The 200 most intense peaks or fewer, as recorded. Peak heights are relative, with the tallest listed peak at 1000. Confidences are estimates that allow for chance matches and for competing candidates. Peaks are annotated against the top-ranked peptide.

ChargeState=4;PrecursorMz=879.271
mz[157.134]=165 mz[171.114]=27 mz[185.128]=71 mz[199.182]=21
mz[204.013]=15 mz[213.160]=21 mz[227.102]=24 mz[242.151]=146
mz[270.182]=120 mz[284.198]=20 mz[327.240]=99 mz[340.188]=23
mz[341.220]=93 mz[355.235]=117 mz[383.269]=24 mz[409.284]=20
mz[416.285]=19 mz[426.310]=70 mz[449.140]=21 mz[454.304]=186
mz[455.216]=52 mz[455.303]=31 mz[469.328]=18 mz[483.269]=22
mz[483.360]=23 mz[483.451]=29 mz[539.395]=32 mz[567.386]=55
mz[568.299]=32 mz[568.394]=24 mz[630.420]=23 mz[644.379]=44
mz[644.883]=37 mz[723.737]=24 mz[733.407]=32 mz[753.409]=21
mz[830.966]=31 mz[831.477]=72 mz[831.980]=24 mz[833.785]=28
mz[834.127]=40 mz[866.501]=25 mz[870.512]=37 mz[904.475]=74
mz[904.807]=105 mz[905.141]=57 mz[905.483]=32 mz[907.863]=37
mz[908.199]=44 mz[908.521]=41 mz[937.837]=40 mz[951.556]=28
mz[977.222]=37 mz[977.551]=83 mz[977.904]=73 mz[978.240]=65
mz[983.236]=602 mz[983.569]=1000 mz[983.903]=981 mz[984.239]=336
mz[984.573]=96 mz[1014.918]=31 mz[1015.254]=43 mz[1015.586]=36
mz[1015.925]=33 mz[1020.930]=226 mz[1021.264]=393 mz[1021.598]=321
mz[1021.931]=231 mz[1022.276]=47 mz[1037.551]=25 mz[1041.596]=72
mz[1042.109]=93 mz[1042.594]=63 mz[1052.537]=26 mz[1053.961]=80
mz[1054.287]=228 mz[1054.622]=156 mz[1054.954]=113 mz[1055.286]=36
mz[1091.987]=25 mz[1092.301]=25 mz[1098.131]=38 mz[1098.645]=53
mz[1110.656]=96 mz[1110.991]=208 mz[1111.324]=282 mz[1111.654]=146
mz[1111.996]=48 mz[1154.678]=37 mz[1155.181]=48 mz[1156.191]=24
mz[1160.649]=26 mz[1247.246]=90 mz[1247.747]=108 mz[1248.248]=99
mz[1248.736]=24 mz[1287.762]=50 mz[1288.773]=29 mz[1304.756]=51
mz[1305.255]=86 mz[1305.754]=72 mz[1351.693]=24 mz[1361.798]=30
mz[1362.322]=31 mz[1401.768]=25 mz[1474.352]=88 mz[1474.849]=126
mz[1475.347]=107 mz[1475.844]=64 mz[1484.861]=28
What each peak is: 416.29 y4, 630.42 y6, 1287.76 y13, 644.38 y13++, 1041.60 y21++, 1098.13 y22++, 1154.68 y23++, 1247.25 y25++, 1304.76 y26++, 907.86 y27+++, 1474.35 y29++, 983.24 y29+++, 1020.93 y30+++, 1053.96 y31+++, 1110.66 y33+++, 185.13 b2, 242.15 b3, 355.24 b4, 454.30 b5, 567.39 b6, 327.24 y3-H2O, 157.13 a2, 426.31 a5, 539.40 a6, 171.11 internal IG, 213.16 internal LV, 227.10 internal PE, 270.18 internal GLV, 284.20 internal IGL, 340.19 internal IPE, 383.27 internal IGLV, 455.22 internal PELN[Deamidated], 455.30 b5 M+1, 568.39 b6 M+1, 644.88 y13++ M+1, 908.20 y27+++ M+1, 983.57 y29+++ M+1, 983.90 y29+++ M+2, 984.24 y29+++ M+3, 1021.26 y30+++ M+1, 1021.60 y30+++ M+2, 1021.93 y30+++ M+3, 1054.29 y31+++ M+1, 1054.62 y31+++ M+2, 1054.95 y31+++ M+3, 1110.99 y33+++ M+1, 1111.32 y33+++ M+2, 1111.65 y33+++ M+3, 1155.18 y23++ M+1, 1247.75 y25++ M+1, 1248.25 y25++ M+2, 1288.77 y13 M+1, 1305.26 y26++ M+1, 1305.75 y26++ M+2, 1474.85 y29++ M+1, 1475.35 y29++ M+2, 1475.84 y29++ M+3
What it could be:
* AIGLVIPELN[Deamidated]GKLIGSAQRVPVPTGSTTILTAVVK: 85%
Molecular formula: C159H277N41O47
Calculated mass: 3513.0546 Da
Bond coverage: 14 of 34
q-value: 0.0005
Order not shown by the fragments: A1-I2, P7-E8, G11-K12, G15-V22, P23-I29, L30-T31, A32-K35

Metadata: The sample: material: cell lysate; treatment: vehicle (DMSO); time: 4 h. Cleavage enzyme: trypsin. Which instrument? Orbitrap Fusion.